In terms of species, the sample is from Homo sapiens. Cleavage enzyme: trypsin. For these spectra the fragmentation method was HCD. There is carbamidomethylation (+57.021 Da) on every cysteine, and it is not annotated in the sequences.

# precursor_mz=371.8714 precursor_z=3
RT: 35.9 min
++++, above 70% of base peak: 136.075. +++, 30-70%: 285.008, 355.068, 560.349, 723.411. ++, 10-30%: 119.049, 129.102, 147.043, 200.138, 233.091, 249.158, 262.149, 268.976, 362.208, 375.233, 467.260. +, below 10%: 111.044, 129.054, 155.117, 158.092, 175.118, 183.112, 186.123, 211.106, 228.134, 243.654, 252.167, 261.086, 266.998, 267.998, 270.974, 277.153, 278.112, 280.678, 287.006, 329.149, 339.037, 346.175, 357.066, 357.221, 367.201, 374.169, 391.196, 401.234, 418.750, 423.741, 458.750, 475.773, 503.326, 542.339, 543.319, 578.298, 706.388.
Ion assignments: 136.075 immonium Y, 243.654 y4-NH3++, 252.167 y4++, 261.086 b2-NH3, 278.112 b2, 280.678 y5++, 357.221 y3-H2O, 362.208 y6++, 374.169 b3-NH3, 375.233 y3, 391.196 b3, 418.750 y7++, 467.260 y8-NH3++, 475.773 y8++, 503.326 y4, 542.339 y5-H2O, 543.319 y5-NH3, 560.349 y5, 706.388 y6-NH3, 723.411 y6
Interpretation: YNLYGKDIK (0.90)
Molecular formula: C52H80N12O15; Monoisotopic mass: 1112.5866 Da; Precursor error: +5.2 ppm; Intensity explained: 49%; Bonds covered: 6 of 8; Neutral mass: 1112.592 Da